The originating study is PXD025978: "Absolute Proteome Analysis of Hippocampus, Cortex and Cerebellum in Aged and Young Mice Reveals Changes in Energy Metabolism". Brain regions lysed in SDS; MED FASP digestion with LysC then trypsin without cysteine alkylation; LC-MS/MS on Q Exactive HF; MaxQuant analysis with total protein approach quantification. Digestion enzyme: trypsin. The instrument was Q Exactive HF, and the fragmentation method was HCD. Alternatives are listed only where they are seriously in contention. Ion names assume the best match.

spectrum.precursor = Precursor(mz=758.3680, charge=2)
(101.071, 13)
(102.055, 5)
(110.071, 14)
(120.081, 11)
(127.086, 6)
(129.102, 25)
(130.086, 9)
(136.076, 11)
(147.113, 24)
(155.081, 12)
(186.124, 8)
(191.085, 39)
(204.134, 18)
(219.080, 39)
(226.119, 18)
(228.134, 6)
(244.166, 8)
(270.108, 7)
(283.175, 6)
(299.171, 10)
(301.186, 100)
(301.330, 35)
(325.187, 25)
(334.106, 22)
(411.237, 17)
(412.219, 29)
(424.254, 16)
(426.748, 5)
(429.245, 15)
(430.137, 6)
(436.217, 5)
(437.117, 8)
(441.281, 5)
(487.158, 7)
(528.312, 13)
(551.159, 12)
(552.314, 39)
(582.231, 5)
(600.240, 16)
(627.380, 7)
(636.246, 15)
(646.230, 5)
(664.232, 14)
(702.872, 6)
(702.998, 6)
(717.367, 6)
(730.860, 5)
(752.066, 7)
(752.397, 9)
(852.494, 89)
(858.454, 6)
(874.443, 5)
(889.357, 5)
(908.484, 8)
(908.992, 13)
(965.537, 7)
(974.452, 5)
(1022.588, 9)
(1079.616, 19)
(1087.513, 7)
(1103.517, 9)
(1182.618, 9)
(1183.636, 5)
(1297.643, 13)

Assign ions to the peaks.
immonium Q 101.07, y1-H2O 129.10, y1-NH3 130.09, y1 147.11, b2-CH4SO 155.08, y2-H2O 186.12, a2 191.09, y2 204.13, b2 219.08, internal PQ 226.12, internal QV 228.13, b3-CH4SO 270.11, y3-H2O 283.18, y3 301.19, internal PQV 325.19, b3 334.11, y4-H2O 411.24, y4-NH3 412.22, internal PQVV 424.25, y8++ 426.75, y4 429.25, b5-CH4SO 430.14, b4 437.12, b6-CH4SO 487.16, y5 528.31, b6 551.16, internal PQVVQ 552.31, b7-CH4SO 600.24, y6 627.38, a7 636.25, b7-H2O 646.23, b7 664.23, y8 852.49, b9 889.36, y10 1022.59, y11 1079.62, y12 1182.62, y13 1297.64

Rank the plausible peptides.
M[Oxidation]ADCGGLPQVVQPGK
Confidence: 0.99

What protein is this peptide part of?
Protein NDRG3 (Ndrg3, Q9QYF9), residues 287 to 301.

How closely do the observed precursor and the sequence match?
The calculated m/z comes out at 758.3683, for an error of -0.5 ppm.

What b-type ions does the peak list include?
b2, b3, b4, b6, b7 and b9.

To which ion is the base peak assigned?
m/z 301.186: y3, the last 3 residues (PGK), charge 1+.